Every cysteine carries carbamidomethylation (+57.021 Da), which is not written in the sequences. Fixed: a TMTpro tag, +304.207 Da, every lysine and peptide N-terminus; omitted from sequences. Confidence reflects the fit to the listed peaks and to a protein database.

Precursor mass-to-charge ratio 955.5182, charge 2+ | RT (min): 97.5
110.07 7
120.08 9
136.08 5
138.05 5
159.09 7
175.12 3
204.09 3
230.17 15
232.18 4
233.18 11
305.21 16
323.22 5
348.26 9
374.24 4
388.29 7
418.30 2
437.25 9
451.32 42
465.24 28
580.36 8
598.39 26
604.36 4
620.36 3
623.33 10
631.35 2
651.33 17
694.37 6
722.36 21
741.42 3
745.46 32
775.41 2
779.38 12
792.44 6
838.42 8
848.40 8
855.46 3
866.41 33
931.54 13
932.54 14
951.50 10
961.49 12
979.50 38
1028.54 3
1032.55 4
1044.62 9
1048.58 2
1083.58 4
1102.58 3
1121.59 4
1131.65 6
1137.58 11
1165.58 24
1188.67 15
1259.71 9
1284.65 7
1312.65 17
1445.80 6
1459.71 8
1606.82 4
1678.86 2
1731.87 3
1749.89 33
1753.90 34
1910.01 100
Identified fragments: y1+ at 451.32 | y2+ at 598.39 | y3+ at 745.46 | y4+ at 931.54 | y5+ at 1044.62 | y6+ at 1131.65 | y7+ at 1188.67 | y8+ at 1259.71 | y9+ at 1445.80 | b1+ at 465.24 | b2+ at 651.33 | b3+ at 722.36 | b4+ at 779.38 | b5+ at 866.41 | b6+ at 979.50 | b7+ at 1165.58 | b8+ at 1312.65 | b9+ at 1459.71 | b5-H2O+ at 848.40 | b6-H2O+ at 961.49 | a1+ at 437.25 | a2+ at 623.33 | a3+ at 694.37 | a5+ at 838.42 | a6+ at 951.50 | a7+ at 1137.58 | a8+ at 1284.65 | imm. F at 120.08 | imm. W at 159.09 | tag ion at 305.21 | y4+ isotope at 932.54
Best match: CWAGSLWFFK
Est. probability: 99%
Chemical formula: C81[13C]14H134N16[15N]4O19S | Explained intensity: 61% | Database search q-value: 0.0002 | Source protein: Methylosome protein WDR77 (Wdr77, Q4QR85) | Residues: 53-62 | Organism: Rattus norvegicus | Precursor neutral mass: 1909.022 Da | Order not fixed by the main ion series: none

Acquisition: Species sampled: Rattus norvegicus. Sample details: material: hippocampus; time: aged (70 weeks old at start); tmt mix: ethanol gavage and water gavage rats; fraction: 17. The digest was prepared with trypsin. Instrument: Q Exactive HF.